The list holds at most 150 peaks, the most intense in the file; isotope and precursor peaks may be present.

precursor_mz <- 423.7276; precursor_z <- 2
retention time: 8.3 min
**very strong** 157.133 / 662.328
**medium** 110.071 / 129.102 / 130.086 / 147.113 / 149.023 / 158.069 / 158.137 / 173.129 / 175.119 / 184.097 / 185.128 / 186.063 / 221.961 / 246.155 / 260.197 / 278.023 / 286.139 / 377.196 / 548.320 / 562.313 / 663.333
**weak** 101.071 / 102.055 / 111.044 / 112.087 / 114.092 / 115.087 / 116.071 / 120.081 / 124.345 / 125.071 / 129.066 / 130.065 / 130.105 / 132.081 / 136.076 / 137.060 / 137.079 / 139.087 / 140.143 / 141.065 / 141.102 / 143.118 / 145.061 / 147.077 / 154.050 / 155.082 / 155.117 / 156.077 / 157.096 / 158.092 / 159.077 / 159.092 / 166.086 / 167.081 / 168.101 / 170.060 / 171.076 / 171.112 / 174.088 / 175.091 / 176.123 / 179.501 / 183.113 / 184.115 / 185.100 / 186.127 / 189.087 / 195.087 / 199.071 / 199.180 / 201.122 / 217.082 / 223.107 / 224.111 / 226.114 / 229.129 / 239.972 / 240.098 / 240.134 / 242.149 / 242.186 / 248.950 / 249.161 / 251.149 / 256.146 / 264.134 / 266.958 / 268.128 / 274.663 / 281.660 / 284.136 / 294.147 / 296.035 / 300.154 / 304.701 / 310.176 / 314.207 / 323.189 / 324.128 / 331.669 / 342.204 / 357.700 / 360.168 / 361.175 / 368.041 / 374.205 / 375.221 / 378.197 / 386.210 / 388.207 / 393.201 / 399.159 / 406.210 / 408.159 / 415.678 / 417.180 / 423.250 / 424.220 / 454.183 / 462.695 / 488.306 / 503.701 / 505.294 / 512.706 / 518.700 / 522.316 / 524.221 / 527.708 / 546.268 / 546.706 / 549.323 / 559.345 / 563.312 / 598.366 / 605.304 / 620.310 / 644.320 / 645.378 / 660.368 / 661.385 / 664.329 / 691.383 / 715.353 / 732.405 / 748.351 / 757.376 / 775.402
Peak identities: 175.12 [y1]; 246.16 [y2]; 377.20 [y3]; 605.30 [y4]; 662.33 [y5]; 331.67 [y5++]; 775.40 [y6]; 388.21 [y6++]; 185.13 [b2]; 242.15 [b3]; 158.09 [y1-NH3]; 229.13 [y2-NH3]; 360.17 [y3-NH3]; 157.13 [a2]; 143.12 [internal-IG-CO]; 171.11 [internal-IG]; 286.14 [internal-GK[+100.0160]]; 417.18 [internal-GK[+100.0160]M]; 112.09 [imm. R-NH3]; 158.14 [a2 13C]; 176.12 [y1 13C]; 361.18 [y3-NH3 13C]; 378.20 [y3 13C]; 663.33 [y5 13C]
Candidates, best first:
1. AIGK[+100.0160]MAR (prob. 99%)
Modified residues: succinylation on K4
Calculated monoisotopic mass: 845.4429 Da
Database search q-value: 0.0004

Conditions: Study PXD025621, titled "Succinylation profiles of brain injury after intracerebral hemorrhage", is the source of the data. The sample material stems from Mus musculus. Conditions of this sample: strain: C57BL/6; material: brain tissue; treatment: sham (saline injection); time: 3 days after surgery; extract: succinyllysine-enriched peptides. The digest was prepared with trypsin. How were the spectra acquired? On Q Exactive HF, using HCD.